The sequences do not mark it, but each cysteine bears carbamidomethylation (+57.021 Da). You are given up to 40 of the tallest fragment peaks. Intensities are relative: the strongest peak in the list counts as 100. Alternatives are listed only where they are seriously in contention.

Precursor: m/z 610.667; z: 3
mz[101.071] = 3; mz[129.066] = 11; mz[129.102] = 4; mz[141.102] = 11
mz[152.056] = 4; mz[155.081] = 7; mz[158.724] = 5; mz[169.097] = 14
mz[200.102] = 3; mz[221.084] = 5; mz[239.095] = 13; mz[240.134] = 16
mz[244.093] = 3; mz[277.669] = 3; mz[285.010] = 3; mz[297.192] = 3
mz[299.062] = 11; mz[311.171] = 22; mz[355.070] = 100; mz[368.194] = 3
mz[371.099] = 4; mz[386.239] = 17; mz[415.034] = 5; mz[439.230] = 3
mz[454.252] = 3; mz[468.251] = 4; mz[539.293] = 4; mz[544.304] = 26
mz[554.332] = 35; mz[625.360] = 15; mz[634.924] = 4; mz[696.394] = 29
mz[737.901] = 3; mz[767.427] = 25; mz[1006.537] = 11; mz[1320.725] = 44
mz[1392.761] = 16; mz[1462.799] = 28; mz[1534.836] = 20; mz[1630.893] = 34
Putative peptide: GAAPAAAPAKQEAAAPAPAAK, near certain
Mods: none; Calculated monoisotopic mass: 1828.9795 Da; Bonds covered: 10 of 20; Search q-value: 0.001; Protein's organism: Escherichia coli; Precursor neutral mass: 1828.979 Da; Specificity: one end was not made by the enzyme; Stretches of unproven order: G1-A2, P4-A5, P8-E12, P16-A17, P18-K21
Peak assignments: 101.071 = a2, 129.066 = b2, 129.102 = y1-H2O, 141.102 = internal AP-CO, 169.097 = internal AP, 200.102 = b3, 240.134 = internal AAP, 277.669 = y6++, 297.192 = internal PAK, 311.171 = internal AAPA, 368.194 = b5, 386.239 = y4, 439.230 = b6, 544.304 = y18+++, 554.332 = y6, 625.360 = y7, 696.394 = y8, 767.427 = y9, 1006.537 = y11-H2O, 1320.725 = y14, 1462.799 = y16, 1630.893 = y18

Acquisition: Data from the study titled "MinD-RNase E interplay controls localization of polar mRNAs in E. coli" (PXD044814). Sample: Escherichia coli. Sample details: strain: chi1488 (minicell-producing); material: minicells (cell poles); extract: anti-GFP pull-down of MS2-GFP-bound RNA, on-bead tryptic digest. Proteins were cut into peptides with trypsin. Data were collected on Q Exactive Plus. Multiply charged fragments may be listed at their singly charged m/z, since the data were charge-deconvoluted.